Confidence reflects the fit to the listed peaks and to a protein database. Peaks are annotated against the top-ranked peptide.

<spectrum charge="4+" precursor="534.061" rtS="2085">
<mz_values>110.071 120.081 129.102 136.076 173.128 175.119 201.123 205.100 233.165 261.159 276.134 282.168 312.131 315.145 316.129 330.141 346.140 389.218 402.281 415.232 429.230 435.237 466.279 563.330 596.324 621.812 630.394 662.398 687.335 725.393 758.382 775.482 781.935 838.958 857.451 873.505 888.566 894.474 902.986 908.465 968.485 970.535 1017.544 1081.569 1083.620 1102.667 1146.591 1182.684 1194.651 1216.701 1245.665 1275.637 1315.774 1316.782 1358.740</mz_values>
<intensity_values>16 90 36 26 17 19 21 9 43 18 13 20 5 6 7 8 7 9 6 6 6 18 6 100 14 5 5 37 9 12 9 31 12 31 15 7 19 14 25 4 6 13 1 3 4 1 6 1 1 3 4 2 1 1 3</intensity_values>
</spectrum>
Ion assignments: y3 +YRK at 466.279; y4 +P at 563.330; y4 2+ at 282.168; y5 +V at 662.398; y6 +I at 775.482; y7 +L at 888.566; y9 +DV at 1102.667; y10 +N at 1216.701; y11 +V at 1315.774; b2 +LF at 261.159; b3 +Q at 389.218; b10 at 1146.591; b11 +V at 1245.665; b12 +L at 1358.740; y1-H2O at 129.102; a2 at 233.165; FQ internal at 276.134; Imm-F at 120.081; Imm-Y at 136.076; y11 M+1 at 1316.782
Match: LFQPFGKVNDVLIVPYRK [99%]
Monoisotopic mass: 2132.2146 Da
Matched intensity: 57%
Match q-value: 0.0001
Protein match: Zinc finger protein 638 (ZNF638, Q14966)
Species: Homo sapiens
Residues whose order the peaks leave open: L1-F2, P4-K7, Y16-K18

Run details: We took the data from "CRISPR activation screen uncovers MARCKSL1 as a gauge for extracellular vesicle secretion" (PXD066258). Source species: Homo sapiens. TurboID streptavidin pull-down gel bands; reduction, alkylation, in-gel trypsin digestion. The proteins underwent trypsin digestion. Fragmentation = HCD.